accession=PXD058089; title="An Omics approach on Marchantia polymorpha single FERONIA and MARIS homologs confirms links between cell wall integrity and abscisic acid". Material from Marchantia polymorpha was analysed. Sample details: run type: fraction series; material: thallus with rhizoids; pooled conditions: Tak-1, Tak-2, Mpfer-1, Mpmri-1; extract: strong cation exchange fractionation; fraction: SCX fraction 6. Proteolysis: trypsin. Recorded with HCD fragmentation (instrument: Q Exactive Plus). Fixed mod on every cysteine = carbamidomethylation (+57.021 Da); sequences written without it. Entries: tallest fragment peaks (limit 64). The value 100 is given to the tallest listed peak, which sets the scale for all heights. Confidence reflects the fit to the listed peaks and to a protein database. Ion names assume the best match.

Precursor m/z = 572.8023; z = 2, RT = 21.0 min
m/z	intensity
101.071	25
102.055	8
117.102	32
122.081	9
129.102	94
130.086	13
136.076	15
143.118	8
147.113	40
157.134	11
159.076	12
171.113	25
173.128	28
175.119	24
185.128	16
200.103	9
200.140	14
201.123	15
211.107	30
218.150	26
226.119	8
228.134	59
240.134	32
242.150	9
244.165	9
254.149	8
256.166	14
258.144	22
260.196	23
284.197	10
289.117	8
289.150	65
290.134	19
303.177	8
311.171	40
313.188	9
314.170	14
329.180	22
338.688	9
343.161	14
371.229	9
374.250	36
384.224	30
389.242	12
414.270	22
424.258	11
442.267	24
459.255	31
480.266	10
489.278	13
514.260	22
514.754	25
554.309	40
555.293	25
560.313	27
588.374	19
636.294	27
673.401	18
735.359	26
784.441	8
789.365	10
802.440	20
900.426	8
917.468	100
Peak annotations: 147.113 is y1 +K, 374.250 is y3 +AR, 489.278 is y4 +D, 560.313 is y5 +A, 673.401 is y6 +L, 802.440 is y7 +E, 917.468 is y8 +D, 228.134 is b2 +VQ, 343.161 is b3 +D, 129.102 is y1-H2O, 130.086 is y1-NH3, 514.260 is y9-H2O^2+, 514.754 is y9-NH3^2+, 211.107 is b2-NH3, 200.140 is a2, 314.170 is int. ELA, 101.071 is imm(Q), 102.055 is imm(E)
Shortlist:
- VQDELADARK: 0.99
Mods: none | Formula: C47H81N15O18 | Calculated monoisotopic mass: 1143.5884 Da | Mass error: +1.4 ppm | Bonds covered: 7 of 9 | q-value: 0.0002 | Protein: Sulfotransferase (Mp_7g02330, A0AAF6BVC9) | Location: 103-112 | Species: Marchantia polymorpha | Residues whose order the peaks leave open: V1-Q2, A8-R9